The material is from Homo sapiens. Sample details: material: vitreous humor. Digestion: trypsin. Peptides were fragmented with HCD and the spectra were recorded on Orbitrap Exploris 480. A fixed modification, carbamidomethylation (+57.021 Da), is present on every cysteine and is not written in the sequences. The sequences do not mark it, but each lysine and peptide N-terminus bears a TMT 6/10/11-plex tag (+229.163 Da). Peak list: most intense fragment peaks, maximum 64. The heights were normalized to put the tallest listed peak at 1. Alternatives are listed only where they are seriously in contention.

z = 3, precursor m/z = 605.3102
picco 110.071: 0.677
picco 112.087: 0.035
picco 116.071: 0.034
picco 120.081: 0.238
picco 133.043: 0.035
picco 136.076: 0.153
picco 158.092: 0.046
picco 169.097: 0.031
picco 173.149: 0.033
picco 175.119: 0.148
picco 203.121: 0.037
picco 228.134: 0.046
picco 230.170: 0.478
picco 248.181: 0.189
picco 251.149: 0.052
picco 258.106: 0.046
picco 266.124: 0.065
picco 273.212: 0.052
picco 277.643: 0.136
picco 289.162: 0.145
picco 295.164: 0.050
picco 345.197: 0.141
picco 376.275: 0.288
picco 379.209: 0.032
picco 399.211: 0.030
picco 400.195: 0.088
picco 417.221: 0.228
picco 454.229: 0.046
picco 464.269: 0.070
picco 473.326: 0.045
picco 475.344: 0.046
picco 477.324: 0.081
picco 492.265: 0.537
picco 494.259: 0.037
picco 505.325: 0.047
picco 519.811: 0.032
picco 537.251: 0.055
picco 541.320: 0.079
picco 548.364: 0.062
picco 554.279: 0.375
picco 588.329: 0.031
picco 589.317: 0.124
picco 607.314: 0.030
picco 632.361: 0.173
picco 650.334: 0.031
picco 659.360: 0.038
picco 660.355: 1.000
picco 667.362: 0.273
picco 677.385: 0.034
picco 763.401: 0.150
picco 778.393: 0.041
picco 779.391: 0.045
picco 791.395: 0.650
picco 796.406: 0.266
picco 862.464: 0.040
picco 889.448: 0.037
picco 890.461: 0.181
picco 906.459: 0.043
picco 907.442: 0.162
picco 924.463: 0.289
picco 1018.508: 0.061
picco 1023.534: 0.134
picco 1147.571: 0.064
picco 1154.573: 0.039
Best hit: DFPAMVQELHQGGR
Confidence in the match: very high
Runners-up: none
Chemical formula: C76[13C]4H125N22[15N]O23S
Mass error: -3.1 ppm
Matched intensity: 82%
Backbone bonds with an ion: 12 of 13
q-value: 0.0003
Organism: Homo sapiens
Precursor neutral mass: 1812.909 Da
Order not shown by the fragments: none
Peaks accounted for: [(175.119, "y1"), (289.162, "y3"), (417.221, "y4"), (554.279, "y5"), (277.643, "y5^2"), (667.362, "y6"), (796.406, "y7"), (924.463, "y8"), (1023.534, "y9"), (1154.573, "y10"), (345.197, "b1"), (492.265, "b2"), (589.317, "b3"), (660.355, "b4"), (791.395, "b5"), (890.461, "b6"), (1147.571, "b8"), (158.092, "y1-NH3"), (399.211, "y4-H2O"), (400.195, "y4-NH3"), (537.251, "y5-NH3"), (650.334, "y6-NH3"), (778.393, "y7-H2O"), (906.459, "y8-H2O"), (907.442, "y8-NH3"), (464.269, "a2"), (632.361, "a4"), (763.401, "a5"), (862.464, "a6"), (169.097, "PA internal"), (228.134, "VQ internal"), (251.149, "LH internal"), (258.106, "QE internal"), (266.124, "HQ internal"), (379.209, "LHQ internal"), (110.071, "immonium H"), (112.087, "immonium R-NH3"), (120.081, "immonium F"), (230.170, "intact tag")]